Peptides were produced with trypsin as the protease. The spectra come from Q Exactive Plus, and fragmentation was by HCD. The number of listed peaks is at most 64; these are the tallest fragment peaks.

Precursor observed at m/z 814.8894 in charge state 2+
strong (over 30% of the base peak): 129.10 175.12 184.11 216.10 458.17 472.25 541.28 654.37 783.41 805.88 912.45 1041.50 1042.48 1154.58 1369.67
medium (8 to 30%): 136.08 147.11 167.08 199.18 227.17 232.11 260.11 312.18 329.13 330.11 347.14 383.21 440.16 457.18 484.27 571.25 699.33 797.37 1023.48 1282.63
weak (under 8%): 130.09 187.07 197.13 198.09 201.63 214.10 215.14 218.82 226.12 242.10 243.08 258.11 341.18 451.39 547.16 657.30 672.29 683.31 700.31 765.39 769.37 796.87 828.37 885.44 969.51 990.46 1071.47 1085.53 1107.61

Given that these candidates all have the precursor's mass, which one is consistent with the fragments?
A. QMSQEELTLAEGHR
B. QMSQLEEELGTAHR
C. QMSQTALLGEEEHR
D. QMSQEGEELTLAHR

Answer: B

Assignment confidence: firm
What each peak is: y1 (175.12), int. SQ-H2O (198.09), int. SQ (216.10), a2 (232.11), b2-H2O (242.10), b2-NH3 (243.08), b2 (260.11), y2 (312.18), b3-H2O (329.13), b3-NH3 (330.11), b3 (347.14), y3 (383.21), b4-H2O (457.18), b4-NH3 (458.17), y4 (484.27), y5 (541.28), b5-NH3 (571.25), y6 (654.37), y7 (783.41), prec-H2O++ (805.88), y8 (912.45), y9-H2O (1023.48), y9 (1041.50), b9-NH3 (1071.47), y10 (1154.58), y11 (1282.63), y12 (1369.67)